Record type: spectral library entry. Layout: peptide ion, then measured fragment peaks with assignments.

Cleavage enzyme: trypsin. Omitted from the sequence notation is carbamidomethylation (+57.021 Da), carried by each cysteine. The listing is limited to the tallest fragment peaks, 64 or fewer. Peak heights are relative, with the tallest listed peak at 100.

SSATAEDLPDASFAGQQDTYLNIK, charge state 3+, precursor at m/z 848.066
175.071 20 b2
186.087 92 internal GQ
200.139 44 internal LN-CO
201.124 28 internal DL-CO
213.087 91 internal PD
216.098 25
228.098 99 b3-H2O
228.133 46 internal LN
229.117 20 internal DL
246.107 27 b3
284.122 46 internal PDA
285.156 32
311.139 30
342.706 27
357.212 42 y3-NH3
374.239 100 y3
487.323 47 y4
530.798 25
589.262 35 internal PDASFA
650.386 28 y5
662.262 39 b7
718.009 36
751.427 33 y6
866.464 96 y7
891.471 33
914.540 30
994.528 43 y8
1122.560 42 y9
1126.559 34
1179.590 96 y10
1250.626 44 y11
1954.571 33
ID confidence: confident, 99%

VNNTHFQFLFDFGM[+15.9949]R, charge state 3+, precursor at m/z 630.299
136.076 17
141.102 20
143.118 7
147.113 8
169.097 48
175.119 22 y1
197.093 6 b2-NH3
212.104 7
233.128 11
233.165 20
235.108 6
245.077 8
245.129 11
261.123 19
261.160 10
263.103 7
268.166 9
276.135 6
294.181 25
315.177 26 y3-CH4SO
318.145 31
359.171 10
379.176 25 y3
389.217 20 internal QFL
392.197 6
417.214 27
441.252 8
462.246 96 y4-CH4SO
488.248 19
526.247 45 y4
538.303 76
566.268 8 b5
577.272 56 y5-CH4SO
614.270 6
616.311 9
641.268 64 y5
652.346 25
696.313 6 b6-NH3
697.317 8
713.334 19 b6
724.341 100 y6-CH4SO
731.334 45
742.327 18
765.435 40
788.343 71 y6
824.358 8 b7-NH3
837.427 26 y7-CH4SO
838.418 10
841.390 41 b7
860.379 20
864.504 47
872.354 6
889.389 10
935.543 35
957.103 6
960.473 8 a8
971.438 20 b8-NH3
984.489 9 y8-CH4SO
988.454 33 b8
1029.480 8
1032.587 38
1048.484 7 y8
1259.623 10 y10-CH4SO
1276.674 6
ID confidence: confident, 99%